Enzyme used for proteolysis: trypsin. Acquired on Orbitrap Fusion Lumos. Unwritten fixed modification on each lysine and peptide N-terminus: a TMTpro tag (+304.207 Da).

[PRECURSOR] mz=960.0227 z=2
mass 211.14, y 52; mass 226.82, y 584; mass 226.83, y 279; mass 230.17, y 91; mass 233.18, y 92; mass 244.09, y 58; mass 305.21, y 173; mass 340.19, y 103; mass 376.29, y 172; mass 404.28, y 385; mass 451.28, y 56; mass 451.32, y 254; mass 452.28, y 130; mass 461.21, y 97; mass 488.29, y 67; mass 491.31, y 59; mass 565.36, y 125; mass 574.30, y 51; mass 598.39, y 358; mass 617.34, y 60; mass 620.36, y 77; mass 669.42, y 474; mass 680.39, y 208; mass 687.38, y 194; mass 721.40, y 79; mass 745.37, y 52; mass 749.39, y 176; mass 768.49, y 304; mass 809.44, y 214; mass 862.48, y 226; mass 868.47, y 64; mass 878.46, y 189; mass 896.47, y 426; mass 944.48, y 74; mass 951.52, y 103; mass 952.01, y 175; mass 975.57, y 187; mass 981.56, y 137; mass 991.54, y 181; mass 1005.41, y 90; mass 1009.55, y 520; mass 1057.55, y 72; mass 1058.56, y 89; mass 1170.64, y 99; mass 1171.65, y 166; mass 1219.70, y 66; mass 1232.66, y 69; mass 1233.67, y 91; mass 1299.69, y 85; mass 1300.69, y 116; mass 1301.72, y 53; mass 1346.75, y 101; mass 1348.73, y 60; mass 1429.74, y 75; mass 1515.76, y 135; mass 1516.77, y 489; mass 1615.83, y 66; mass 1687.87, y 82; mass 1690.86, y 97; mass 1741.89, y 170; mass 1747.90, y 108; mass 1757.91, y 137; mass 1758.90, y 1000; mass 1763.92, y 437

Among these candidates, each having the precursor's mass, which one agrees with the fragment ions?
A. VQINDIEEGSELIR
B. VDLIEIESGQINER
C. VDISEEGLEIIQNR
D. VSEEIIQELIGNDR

Choice D, VSEEIIQELIGNDR.

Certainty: 0.99
Fragment ions:
b1	404.28
b5	862.48
y6	687.38
b6	975.57
b4	749.39
precursor-NH3++ 13C	952.01
intact tag	305.21
a1	376.29
y13	1515.76
y11 13C	1300.69
precursor-NH3++	951.52
y10	1170.64
y4	461.21
b8 13C	1233.67
y9 13C	1058.56
y11	1299.69
a4	721.40
b3	620.36
y8	944.48
y9	1057.55
b8	1232.66
b2	491.31
y5	574.30